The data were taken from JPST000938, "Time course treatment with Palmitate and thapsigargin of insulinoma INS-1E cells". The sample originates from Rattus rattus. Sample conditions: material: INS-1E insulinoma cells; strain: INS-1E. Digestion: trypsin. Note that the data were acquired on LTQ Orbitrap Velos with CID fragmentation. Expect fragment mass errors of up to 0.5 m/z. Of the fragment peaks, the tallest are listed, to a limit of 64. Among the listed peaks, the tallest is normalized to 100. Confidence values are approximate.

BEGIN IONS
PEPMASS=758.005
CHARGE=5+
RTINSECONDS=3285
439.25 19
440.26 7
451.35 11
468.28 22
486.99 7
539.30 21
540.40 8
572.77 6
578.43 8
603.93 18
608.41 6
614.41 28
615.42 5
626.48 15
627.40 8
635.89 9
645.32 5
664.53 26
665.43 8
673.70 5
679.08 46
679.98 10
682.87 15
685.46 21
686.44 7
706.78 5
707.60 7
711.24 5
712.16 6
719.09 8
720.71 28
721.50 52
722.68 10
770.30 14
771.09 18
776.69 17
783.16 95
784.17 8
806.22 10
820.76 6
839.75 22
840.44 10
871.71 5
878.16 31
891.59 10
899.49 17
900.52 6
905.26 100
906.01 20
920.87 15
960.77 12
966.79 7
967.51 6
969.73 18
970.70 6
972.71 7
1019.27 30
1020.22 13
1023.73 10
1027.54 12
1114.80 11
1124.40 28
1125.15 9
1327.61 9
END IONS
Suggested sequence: [iTRAQ8plex]-YASIC[Carbamidomethyl]QQN[Deamidated]GIVPIVEPEILPDGDHDLK[iTRAQ8plex]R 95%
Modified residues: an iTRAQ 8-plex tag on the N-terminus, carbamidomethylation on C5, deamidation on N8 and an iTRAQ 8-plex tag on K27
Chemical formula: C153[13C]14H269N43[15N]2O52S
Calculated mass: 3784.9919 Da
Bond coverage: 16 of 27
Measured neutral mass: 3784.989 Da
Residues the ladder does not order: I4-C5, P12-I13, P16-L19, P20-D21, G22-D23, H24-R28
Peak identities: 468.28 -> b1; 486.99 -> y5^2; 539.30 -> b2; 540.40 -> b2 isotope; 572.77 -> y7^2; 608.41 -> b3-H2O; 626.48 -> b3; 627.40 -> b3 isotope; 664.53 -> b9^2; 679.08 -> y9^2; 783.16 -> y18^3; 839.75 -> y20^3; 878.16 -> y21^3; 899.49 -> b5; 900.52 -> b5 isotope; 905.26 -> y13^2; 920.87 -> y22^3; 969.73 -> y14^2; 972.71 -> y5; 1019.27 -> y15^2; 1027.54 -> b6; 1124.40 -> y17^2; 1327.61 -> b9